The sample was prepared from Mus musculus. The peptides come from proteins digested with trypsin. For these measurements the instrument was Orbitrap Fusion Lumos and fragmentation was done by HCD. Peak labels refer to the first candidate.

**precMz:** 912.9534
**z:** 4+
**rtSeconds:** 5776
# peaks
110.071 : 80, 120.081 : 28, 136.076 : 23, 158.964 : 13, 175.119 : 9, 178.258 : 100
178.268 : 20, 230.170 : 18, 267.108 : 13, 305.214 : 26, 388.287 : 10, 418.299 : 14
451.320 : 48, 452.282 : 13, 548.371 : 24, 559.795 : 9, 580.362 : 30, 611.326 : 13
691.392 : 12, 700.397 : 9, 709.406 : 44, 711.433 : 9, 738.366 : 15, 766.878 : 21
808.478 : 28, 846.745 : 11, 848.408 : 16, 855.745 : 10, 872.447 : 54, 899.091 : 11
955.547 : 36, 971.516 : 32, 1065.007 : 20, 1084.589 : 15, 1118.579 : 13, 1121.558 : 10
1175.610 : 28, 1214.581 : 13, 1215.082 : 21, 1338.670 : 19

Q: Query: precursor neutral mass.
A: Take the m/z, subtract 1.00728, multiply what remains by 4, and you get 3647.784 Da.

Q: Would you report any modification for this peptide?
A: Affirmative: a TMTpro tag on the N-terminus and a TMTpro tag on K26.

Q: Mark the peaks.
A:
- y1, 451.320
- y2, 580.362
- y3, 709.406
- y4, 808.478
- y5, 955.547
- y6, 1084.589
- y7(2+), 611.326
- b1, 452.282
- b3, 700.397
- b5, 872.447
- b6, 971.516
- b7, 1118.579
- b8, 1175.610
- b9, 1338.670
- b10(2+), 738.366
- b11(2+), 766.878
- b12(2+), 848.408
- b16(2+), 1065.007
- b17(2+), 1121.558
- b19(2+), 1214.581
- b20(3+), 855.745
- y3-18, 691.392
- internal-EH, 267.108
- imm(H), 110.071
- imm(F), 120.081
- imm(Y), 136.076
- cleaved tag, 305.214
- b19(2+) iso1, 1215.082

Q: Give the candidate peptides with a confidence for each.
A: (tmtpro)-FFTGDVFGYHGYTFANLGEHEFVEEK(tmtpro) (99%)